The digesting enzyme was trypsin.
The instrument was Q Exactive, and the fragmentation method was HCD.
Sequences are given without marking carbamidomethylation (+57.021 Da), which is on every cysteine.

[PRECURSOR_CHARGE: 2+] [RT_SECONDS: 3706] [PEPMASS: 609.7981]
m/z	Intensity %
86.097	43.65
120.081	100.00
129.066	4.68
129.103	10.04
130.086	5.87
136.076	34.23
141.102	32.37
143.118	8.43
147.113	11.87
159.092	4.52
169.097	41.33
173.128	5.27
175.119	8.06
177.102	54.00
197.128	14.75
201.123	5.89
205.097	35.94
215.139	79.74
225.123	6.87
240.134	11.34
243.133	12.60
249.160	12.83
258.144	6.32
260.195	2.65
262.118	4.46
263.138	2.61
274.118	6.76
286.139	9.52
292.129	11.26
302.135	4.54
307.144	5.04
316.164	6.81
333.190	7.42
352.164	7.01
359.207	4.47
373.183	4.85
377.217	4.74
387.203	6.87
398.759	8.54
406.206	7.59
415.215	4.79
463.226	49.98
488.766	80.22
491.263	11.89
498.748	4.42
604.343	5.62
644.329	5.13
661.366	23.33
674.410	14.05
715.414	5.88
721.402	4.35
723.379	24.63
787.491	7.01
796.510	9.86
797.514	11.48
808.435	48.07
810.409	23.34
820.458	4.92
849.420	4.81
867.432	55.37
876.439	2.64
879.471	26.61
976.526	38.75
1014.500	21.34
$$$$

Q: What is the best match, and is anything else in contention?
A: GFFGSLFGGSSR [confident]

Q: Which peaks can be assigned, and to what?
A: L/I immonium = 86.097; F immonium = 120.081; y1 = 175.119; a2 = 177.102; b2 = 205.097; int GSL-H2O = 240.134; int GSL = 258.144; int FGG = 262.118; int FGS-H2O = 274.118; int FGS = 292.129; b3 = 352.164; y4 = 406.206; y5 = 463.226; y10-H2O 2+ = 498.748; y7 = 723.379; y8 = 810.409; y9-H2O = 849.420; y9 = 867.432; y10 = 1014.500
Probable co-eluting peptide: EIPAFGLGTWK, 2+, precursor 609.83. Ions: y1 = 147.113; b2 = 243.133; y2 = 333.190; y4 = 491.263; y5 = 604.343; y6 = 661.366; y7 = 808.435; y8 = 879.471; y9 = 976.526